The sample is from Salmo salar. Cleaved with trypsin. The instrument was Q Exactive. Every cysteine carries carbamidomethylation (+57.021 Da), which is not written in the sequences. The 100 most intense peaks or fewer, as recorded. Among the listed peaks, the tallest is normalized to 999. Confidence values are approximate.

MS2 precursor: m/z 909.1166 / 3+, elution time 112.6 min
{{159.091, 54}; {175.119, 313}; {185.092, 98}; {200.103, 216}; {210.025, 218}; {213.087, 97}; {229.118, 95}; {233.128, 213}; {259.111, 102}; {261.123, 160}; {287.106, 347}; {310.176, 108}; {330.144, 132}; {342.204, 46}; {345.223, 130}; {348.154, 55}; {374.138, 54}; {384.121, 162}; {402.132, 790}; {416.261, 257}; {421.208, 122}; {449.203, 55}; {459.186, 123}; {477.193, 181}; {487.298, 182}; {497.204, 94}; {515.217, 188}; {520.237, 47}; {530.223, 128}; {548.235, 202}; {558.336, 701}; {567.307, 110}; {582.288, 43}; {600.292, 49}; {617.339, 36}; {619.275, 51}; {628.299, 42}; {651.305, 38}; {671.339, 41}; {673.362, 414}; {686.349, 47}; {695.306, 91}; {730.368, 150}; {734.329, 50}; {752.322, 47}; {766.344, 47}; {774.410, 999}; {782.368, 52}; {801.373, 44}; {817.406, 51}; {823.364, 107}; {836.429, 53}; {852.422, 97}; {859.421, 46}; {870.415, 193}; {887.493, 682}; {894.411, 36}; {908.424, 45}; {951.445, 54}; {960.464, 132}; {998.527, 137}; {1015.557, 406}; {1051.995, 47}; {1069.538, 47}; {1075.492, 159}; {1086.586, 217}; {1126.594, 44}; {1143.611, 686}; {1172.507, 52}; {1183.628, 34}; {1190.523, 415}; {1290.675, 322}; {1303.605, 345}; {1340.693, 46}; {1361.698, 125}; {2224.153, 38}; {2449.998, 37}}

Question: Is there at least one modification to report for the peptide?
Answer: No.

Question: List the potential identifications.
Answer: AQTTSQSLAPYSEAFGAQLTDAAAAVR
Estimated probability: 0.99
Competing matches: nothing close

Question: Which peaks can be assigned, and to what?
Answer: y1 = 175.119, b2 = 200.103, internal PY-CO = 233.128, internal PY = 261.123, internal PYS-H2O = 330.144, y3 = 345.223, internal PYS = 348.154, y4 = 416.261, y5 = 487.298, internal PYSEA = 548.235, y6 = 558.336, y7 = 673.362, internal PYSEAF = 695.306, y8 = 774.410, b8 = 817.406, y9 = 887.493, y10-NH3 = 998.527, y10 = 1015.557, y11 = 1086.586, y12-NH3 = 1126.594, y12 = 1143.611, y13 = 1290.675

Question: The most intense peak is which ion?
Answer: m/z 774.410 is y8: the last 8 residues (TDAAAAVR), charge 1+.

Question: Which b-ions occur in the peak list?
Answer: b2 and b8.